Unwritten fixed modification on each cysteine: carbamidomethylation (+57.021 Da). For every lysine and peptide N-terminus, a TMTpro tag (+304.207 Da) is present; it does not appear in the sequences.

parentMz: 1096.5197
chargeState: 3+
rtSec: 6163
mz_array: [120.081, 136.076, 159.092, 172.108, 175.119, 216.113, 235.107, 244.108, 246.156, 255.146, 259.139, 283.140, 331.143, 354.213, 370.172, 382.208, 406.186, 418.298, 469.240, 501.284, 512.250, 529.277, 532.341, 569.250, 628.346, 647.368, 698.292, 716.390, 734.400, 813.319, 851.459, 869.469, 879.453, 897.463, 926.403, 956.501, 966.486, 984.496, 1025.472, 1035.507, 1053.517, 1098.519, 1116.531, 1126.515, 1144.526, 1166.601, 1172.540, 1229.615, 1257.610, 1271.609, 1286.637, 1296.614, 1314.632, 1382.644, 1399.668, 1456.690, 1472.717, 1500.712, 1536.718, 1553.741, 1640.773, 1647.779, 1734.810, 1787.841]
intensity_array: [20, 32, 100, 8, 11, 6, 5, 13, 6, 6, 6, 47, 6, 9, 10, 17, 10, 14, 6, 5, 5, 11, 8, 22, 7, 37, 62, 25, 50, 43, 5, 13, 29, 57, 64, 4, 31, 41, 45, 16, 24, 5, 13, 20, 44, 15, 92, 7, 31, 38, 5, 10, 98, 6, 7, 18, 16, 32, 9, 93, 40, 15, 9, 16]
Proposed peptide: LNDSYSCLGWFSPGQVFVLDEYCAR
ID confidence: 99%
PTMs: only the fixed ones; Precursor error: -0.5 ppm; Cleavages seen: 24 of 24; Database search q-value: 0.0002; Precursor neutral mass: 3286.537 Da; Order not fixed by the main ion series: none
Annotation:
120.081  Imm-F
136.076  Imm-Y
159.092  Imm-W
175.119  y1
216.113  int(GW-28)
235.107  int(FS)
244.108  int(GW)
246.156  y2
283.140  int(PGQ)
331.143  int(CLG)
370.172  int(SPGQ)
382.208  int(PGQV)
406.186  y3
418.298  b1
529.277  int(PGQVF)
532.341  b2
569.250  y4
628.346  int(PGQVFV)
647.368  b3
698.292  y5
716.390  b4-18
734.400  b4
813.319  y6
869.469  a5
879.453  b5-18
897.463  b5
926.403  y7
956.501  a6
966.486  b6-18
984.496  b6
1025.472  y8
1116.531  a7
1126.515  b7-18
1144.526  b7
1172.540  y9
1229.615  a8
1257.610  b8
1271.609  y10
1286.637  a9
1296.614  b9-18
1314.632  b9
1382.644  y11-17
1399.668  y11
1456.690  y12
1472.717  a10
1500.712  b10
1536.718  y13-17
1553.741  y13
1640.773  y14
1647.779  b11
1734.810  b12
1787.841  y15

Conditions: The origin of the sample is Rattus norvegicus. Sample conditions: material: hippocampus; time: aged (70 weeks old at start); tmt mix: ethanol gavage and water gavage rats; fraction: 9. The peptides result from digestion with trypsin. For these measurements the instrument was Q Exactive HF.